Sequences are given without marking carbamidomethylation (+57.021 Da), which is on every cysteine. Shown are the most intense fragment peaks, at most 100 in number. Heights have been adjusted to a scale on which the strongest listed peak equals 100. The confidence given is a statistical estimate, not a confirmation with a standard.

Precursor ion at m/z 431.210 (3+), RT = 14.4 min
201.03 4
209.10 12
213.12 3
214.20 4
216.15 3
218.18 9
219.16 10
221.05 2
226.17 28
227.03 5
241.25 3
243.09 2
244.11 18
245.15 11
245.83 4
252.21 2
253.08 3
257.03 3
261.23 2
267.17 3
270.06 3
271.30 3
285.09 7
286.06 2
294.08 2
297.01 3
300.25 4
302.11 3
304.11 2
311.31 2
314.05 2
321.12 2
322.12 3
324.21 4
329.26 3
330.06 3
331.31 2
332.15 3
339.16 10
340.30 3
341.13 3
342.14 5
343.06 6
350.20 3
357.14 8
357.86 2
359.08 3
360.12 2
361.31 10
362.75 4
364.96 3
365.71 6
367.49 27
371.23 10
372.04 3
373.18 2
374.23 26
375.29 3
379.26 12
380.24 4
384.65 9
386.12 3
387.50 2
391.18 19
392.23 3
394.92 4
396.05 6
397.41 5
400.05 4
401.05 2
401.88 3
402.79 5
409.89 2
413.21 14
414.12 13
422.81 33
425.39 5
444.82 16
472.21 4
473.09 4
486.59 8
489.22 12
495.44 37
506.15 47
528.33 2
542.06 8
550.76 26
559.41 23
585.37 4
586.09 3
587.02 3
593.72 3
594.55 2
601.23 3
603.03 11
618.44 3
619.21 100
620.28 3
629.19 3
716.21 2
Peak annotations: 331.31 is y2, 371.23 is y6++, 444.82 is y7++, 489.22 is y4, 495.44 is y8++, 559.41 is b10++ or y9++, 603.03 is y10++
Call: SSQTFHDGTRR
How sure: 0.99
Molecular formula: C52H82N20O19; Share of listed intensity explained: 14%; Backbone bonds with an ion: 6 of 10; Source protein: N-formyl-4-amino-5-aminomethyl-2-methylpyrimidine deformylase (ylmB, O31724); Protein positions: 201-211; Taxon: Bacillus subtilis

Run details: Sample species: Bacillus subtilis subsp. subtilis NCIB 3610 = ATCC 6051 = DSM 10. Recorded for this sample: strain: NCIB 3610; material: pellicle biofilm cells; time: 32 h. Digestion of the proteins employed trypsin. Fragment ions were generated by HCD. Low-resolution MS/MS; allow 0.5 m/z on fragment masses.